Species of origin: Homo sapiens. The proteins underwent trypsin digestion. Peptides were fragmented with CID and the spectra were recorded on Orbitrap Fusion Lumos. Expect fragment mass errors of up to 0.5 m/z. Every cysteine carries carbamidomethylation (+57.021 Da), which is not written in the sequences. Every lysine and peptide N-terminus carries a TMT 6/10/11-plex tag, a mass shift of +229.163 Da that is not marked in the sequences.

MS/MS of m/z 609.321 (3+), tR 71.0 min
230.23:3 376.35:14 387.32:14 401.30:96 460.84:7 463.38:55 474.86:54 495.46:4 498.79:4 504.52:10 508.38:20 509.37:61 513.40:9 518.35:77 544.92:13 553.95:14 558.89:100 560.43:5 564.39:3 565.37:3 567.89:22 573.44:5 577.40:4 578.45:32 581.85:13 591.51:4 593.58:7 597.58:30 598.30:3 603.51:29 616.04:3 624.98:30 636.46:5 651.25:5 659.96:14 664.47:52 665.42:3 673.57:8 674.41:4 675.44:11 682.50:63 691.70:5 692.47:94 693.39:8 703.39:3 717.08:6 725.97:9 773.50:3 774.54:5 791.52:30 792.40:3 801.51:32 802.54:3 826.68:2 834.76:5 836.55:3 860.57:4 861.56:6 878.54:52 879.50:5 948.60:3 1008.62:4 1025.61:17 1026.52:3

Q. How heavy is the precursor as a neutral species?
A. Multiplying (m/z − 1.00728) by 3 gives a neutral mass of 1824.941 Da.

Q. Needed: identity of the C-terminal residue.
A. Lysine, written K.

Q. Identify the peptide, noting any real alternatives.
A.
1) YDGVHFSVNDSK (0.99)

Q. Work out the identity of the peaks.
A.
  376.35 y(1)
  463.38 y(2)
  578.45 y(3)
  692.47 y(4)
  791.52 y(5)
  878.54 y(6)
  1025.61 y(7)
  513.40 y(7)(2+)
  581.85 y(8)(2+)
  659.96 y(10)(2+)
  508.38 b(2)
  664.47 b(4)
  801.51 b(5)
  401.30 b(5)(2+)
  948.60 b(6)
  474.86 b(6)(2+)
  518.35 b(7)(2+)
  567.89 b(8)(2+)
  624.98 b(9)(2+)
  682.50 b(10)(2+)
  725.97 b(11)(2+)
  560.43 y(3)-H2O
  675.44 y(4)-NH3
  774.54 y(5)-NH3
  860.57 y(6)-H2O
  861.56 y(6)-NH3
  1008.62 y(7)-NH3
  504.52 y(7)-H2O(2+)
  509.37 b(7)-H2O(2+)
  558.89 b(8)-H2O(2+)
  636.46 a(4)
  603.51 parent-H2O(3+)
  665.42 b(4) 13C
  693.39 y(4) 13C
  792.40 y(5) 13C
  802.54 b(5) 13C
  879.50 y(6) 13C
  1026.52 y(7) 13C

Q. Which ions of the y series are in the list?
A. y1, y2, y3, y4, y5, y6, y7, y8 and y10.

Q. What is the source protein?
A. Histone-lysine N-methyltransferase SETD1A (SETD1A, O15047), residues 42 to 53.

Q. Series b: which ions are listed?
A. b2, b4, b5, b6, b7, b8, b9, b10 and b11.